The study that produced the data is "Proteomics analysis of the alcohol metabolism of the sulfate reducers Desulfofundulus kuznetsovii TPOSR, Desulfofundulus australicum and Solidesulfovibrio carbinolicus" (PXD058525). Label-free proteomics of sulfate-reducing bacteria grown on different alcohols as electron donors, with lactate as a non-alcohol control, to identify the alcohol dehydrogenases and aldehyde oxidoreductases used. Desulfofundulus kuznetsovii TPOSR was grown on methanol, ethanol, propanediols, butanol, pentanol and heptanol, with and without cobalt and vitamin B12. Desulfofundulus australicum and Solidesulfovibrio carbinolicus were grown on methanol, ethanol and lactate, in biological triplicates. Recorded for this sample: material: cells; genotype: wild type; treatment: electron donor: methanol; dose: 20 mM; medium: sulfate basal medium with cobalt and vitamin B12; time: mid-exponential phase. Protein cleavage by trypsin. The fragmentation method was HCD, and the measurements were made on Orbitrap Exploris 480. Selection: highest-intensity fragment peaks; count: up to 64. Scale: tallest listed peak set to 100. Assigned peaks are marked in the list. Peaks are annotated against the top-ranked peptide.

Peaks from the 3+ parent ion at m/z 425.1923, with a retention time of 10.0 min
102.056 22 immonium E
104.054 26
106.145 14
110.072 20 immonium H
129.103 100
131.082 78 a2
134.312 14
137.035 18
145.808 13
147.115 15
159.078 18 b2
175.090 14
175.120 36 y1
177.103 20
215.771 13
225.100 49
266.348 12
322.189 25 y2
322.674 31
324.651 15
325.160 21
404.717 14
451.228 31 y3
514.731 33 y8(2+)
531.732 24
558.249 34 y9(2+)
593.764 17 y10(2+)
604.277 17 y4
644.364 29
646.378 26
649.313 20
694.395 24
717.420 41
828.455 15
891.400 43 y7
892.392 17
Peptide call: SASHGETH(ox)EFR
Estimated confidence: strong, 90%
Modifications: oxidation on H8
Formula: C52H76N18O20
Monoisotopic mass: 1272.5483 Da
Matched intensity: 39%
Measured neutral mass: 1272.555 Da